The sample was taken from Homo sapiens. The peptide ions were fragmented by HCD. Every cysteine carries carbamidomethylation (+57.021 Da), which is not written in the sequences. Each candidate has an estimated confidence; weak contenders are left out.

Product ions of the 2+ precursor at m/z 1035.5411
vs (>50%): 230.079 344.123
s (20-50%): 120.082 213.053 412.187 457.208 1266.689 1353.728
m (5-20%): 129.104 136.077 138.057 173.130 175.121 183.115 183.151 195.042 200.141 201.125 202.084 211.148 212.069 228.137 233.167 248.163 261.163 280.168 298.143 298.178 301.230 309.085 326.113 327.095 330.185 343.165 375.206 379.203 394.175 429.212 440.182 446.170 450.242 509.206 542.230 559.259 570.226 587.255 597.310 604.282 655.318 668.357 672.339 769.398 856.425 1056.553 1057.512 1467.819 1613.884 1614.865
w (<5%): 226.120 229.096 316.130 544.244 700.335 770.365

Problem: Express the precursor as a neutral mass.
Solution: 2069.068 Da, from (m/z − 1.00728) × 2.

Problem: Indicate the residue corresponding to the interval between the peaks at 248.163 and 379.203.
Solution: The match is methionine (M): gap 131.040, residue mass 131.040.

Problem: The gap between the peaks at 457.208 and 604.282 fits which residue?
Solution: The gap is 147.074, which matches phenylalanine (F), residue mass 147.068.

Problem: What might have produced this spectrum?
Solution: NDNIFLSPLSISTAFAMTK
ID confidence: 99%
Next best: n/a

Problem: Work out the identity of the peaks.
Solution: b2 (230.079) | b3 (344.123) | Imm-F (120.082) | y12 (1266.689) | b4 (457.208) | y13 (1353.728) | b2-NH3 (213.053) | a4 (429.212) | b3-NH3 (327.095) | int NI-CO (200.141) | y8 (856.425) | y1-H2O (129.104) | y4 (450.242) | b2-H2O (212.069) | y10 (1056.553) | y3 (379.203) | b3-H2O (326.113) | b5-NH3 (587.255) | int NIF (375.206) | int DNI (343.165) | y15 (1613.884) | int LSP-H2O (280.168) | int LS (201.125) | int PL-CO (183.151) | int IF-CO (233.167) | b5 (604.282) | int NI (228.137) | b4-NH3 (440.182) | y2 (248.163) | int LS-CO (173.130) | int IF (261.163) | y6 (668.357) | y7 (769.398) | y5 (597.310) | int LSP (298.178) | int PL (211.148) | int LS-H2O (183.115) | a2 (202.084) | a3 (316.130) | b6-NH3 (700.335)

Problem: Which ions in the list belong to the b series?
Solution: b2, b3, b4 and b5.

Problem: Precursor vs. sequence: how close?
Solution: Theory gives m/z 1035.5324; the error is then +8.4 ppm.

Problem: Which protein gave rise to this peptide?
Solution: Antithrombin-III (SERPINC1, P01008), residues 105 to 123.